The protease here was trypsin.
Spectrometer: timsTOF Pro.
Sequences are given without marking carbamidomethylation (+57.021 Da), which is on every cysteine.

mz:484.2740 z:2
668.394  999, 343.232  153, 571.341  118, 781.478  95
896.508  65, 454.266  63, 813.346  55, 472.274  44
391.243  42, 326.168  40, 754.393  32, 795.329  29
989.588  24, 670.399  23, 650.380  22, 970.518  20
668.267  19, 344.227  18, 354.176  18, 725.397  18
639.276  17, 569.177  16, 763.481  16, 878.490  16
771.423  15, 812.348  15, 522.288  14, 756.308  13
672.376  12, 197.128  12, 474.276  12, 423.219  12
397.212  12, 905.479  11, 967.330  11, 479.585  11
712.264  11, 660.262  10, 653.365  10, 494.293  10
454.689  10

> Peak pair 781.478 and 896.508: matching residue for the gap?
Subtraction gives 115.030, which matches the residue mass of aspartate (D) (115.027).

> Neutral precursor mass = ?
Mass (neutral) 966.533 Da, computed as (m/z − 1.00728) × 2.

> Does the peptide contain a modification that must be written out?
No, none to report.

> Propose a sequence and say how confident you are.
- ADLPVEPVK, 99%

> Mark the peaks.
internal PV	197.128
internal DLP	326.168
y3	343.232
y7^2	391.243
internal PVEP	423.219
y4-H2O	454.266
y4	472.274
internal PVEPV	522.288
y5	571.341
y6-H2O	650.380
y6	668.394
y7	781.478
y8-H2O	878.490
y8	896.508

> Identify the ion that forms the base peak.
The ion at m/z 668.394 is y6, corresponding to the last 6 residues (PVEPVK), charge 1+.

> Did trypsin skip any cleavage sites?
No missed cleavages.